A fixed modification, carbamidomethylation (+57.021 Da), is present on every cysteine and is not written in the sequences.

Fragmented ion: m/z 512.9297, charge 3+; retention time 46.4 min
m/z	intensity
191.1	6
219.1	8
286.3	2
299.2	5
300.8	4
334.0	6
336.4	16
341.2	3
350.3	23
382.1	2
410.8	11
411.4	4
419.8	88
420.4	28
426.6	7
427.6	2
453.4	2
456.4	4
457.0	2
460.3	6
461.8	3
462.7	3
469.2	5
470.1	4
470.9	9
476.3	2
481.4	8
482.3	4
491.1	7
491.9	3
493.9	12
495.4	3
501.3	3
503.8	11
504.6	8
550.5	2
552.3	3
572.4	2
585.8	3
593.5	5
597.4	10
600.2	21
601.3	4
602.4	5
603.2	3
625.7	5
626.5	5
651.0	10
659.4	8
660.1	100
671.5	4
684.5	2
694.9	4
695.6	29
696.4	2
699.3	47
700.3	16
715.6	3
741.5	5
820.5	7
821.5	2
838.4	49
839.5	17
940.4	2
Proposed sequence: FADEHVPGSPFTVK(+6.02), 99%
Precursor error: -2.8 ppm | Share of listed intensity explained: 67% | Protein: Filamin-B (Flnb, Q80X90) | Position in protein: 2075-2088 | Protein's organism: Mus musculus | Measured neutral mass: 1535.767 Da | Order not shown by the fragments: E4-H5, G8-S9, P10-K14
What each peak is:
mz,ion
660.1,y12++
419.8,y8++
838.4,y8
699.3,b6
695.6,y13++
350.3,b6++
600.2,b5
839.5,y8 isotope
700.3,b6 isotope
410.8,y8-H2O++
597.4,y5
651.0,y12-H2O++
470.9,b9++
219.1,b2
191.1,a2
334.0,b3
741.5,y7
602.4,y11++
601.3,b5 isotope
940.4,b9

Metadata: Source organism: Mus musculus. Recorded for this sample: strain: TtT/GF; material: cultured cells; silac mix: vehicle (light) and TGFβ (heavy); fraction: fraction 8. The protease here was trypsin. The measurements were made on LTQ Orbitrap. Fragment masses are of low resolution, good to about 0.5 m/z.